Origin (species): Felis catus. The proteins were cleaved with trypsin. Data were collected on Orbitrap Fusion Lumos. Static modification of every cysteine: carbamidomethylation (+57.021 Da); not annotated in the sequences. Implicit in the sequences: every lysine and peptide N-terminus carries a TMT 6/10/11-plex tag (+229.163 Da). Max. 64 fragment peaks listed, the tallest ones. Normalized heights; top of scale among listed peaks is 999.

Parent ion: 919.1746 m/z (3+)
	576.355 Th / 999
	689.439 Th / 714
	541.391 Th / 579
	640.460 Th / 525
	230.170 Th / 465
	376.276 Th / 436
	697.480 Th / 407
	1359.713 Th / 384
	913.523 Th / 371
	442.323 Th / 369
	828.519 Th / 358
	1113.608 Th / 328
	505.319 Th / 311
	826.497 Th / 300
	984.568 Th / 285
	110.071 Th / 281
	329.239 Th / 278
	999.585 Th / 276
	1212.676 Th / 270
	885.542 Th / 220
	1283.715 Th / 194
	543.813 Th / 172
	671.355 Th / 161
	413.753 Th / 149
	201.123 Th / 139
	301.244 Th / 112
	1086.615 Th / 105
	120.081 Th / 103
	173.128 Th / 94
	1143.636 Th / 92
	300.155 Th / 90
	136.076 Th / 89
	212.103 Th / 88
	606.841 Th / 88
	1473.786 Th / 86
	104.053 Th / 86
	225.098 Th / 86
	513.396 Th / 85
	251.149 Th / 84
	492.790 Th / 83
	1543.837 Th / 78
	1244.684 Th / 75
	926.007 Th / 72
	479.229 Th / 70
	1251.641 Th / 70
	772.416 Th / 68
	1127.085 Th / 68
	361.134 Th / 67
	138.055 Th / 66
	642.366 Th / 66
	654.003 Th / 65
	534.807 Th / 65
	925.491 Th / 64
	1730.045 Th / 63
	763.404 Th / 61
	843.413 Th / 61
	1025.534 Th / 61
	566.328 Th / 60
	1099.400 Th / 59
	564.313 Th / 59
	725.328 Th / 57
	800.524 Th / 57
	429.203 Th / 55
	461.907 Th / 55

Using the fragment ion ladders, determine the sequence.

The precursor at m/z 919.1746 with charge 3+ has a neutral mass of 2754.502 Da.

The y ladder begins at 19.018 (water plus a proton) and is read from the C-terminus:
y1 376.276: +357.258 = K(+229.16)
y2 505.319: +129.043 = E
y3 576.355: +71.036 = A
y4 689.439: +113.084 = L/I
y5 826.497: +137.058 = H
y6 913.523: +87.026 = S
y7 984.568: +71.045 = A
y8 1113.608: +129.040 = E
y9 1212.676: +99.068 = V
y10 1283.715: +71.039 = A
MH+ minus the last y ion: 1471.79 = residues not identified by this step

Start at 1.007 (a proton) and follow the b series from the N-terminus:
b1 329.239: +328.232 = V with the terminal +229.16
b2 442.323: +113.084 = L/I
b3 541.391: +99.068 = V
b4 640.460: +99.069 = V
b5 697.480: +57.020 = G
b6 828.519: +131.039 = M
b7 885.542: +57.023 = G
b8 999.585: +114.043 = N
b9 1086.615: +87.030 = S
b10 1143.636: +57.021 = G
b11 1244.684: +101.048 = T
b12 1359.713: +115.029 = D
b14 1543.837: +184.124 = possibly A + L/I

Given the precursor mass, the b ion at 1359.713 and the y ion at 1283.715 break bonds that are 113.09 apart: L/I

The peptide assignment is VLVVGMGNSGTDIAVEASHLAEK, for which the calculated mass is 2754.499 Da. Note that the steps do not separate L from I.

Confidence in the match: almost certain, 99%
Fragment matches:
104.053,imm M
110.071,imm H
225.098,internal SH
230.170,whole tag
251.149,internal HL
300.155,internal DIA
301.244,a1
329.239,b1
361.134,internal SGTD
376.276,y1
413.753,y5^2+
442.323,b2
492.790,y7^2+
505.319,y2
513.396,a3
541.391,b3
576.355,y3
606.841,y9^2+
640.460,b4
642.366,y10^2+
689.439,y4
697.480,b5
800.524,a6
826.497,y5
828.519,b6
885.542,b7
913.523,y6
984.568,y7
999.585,b8
1025.534,b19-NH3^2+
1086.615,b9
1113.608,y8
1143.636,b10
1212.676,y9
1244.684,b11
1283.715,y10
1359.713,b12
1543.837,b14